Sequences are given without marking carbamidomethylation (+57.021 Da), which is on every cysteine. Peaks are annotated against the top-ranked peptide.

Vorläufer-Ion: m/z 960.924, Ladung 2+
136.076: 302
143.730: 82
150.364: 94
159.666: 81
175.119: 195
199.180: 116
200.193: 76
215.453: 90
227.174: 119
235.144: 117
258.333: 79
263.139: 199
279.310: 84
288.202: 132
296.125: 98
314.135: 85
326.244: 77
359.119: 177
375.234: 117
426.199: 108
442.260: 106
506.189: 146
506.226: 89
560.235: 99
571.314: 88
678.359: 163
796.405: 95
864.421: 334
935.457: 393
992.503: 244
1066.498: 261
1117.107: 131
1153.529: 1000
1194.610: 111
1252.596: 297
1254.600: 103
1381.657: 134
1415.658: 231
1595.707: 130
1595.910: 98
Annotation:
ion	m/z
Y immonium	136.076
y(1)	175.119
internal-YV-CO	235.144
internal-YV	263.139
y(2)	288.202
internal-DGGE	359.119
b(5)	506.189
y(5)	678.359
y(7)	864.421
y(8)	935.457
y(9)	1066.498
y(10)	1153.529
y(11)	1252.596
y(12)	1415.658
Likeliest peptide: FDGGEYVSMAGEFNELR
How sure: 99%
Other contenders: none close
Modifications: none
Calculated monoisotopic mass: 1919.8360 Da
Backbone bonds with an ion: 9 of 16
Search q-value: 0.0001
From protein: 2,4-dienoyl-CoA reductase [(3E)-enoyl-CoA-producing], mitochondrial (DECR1, A0A671UXB6)
Position in protein: 292-308
Order not shown by the fragments: F1-E5, G11-E12, F13-E15

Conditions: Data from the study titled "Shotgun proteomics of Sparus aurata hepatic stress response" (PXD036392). Source species: Sparus aurata. Conditions of this sample: material: liver; trial: overcrowding; time: 54 days. Proteolysis was carried out with trypsin. The experiment used Q Exactive as its mass spectrometer.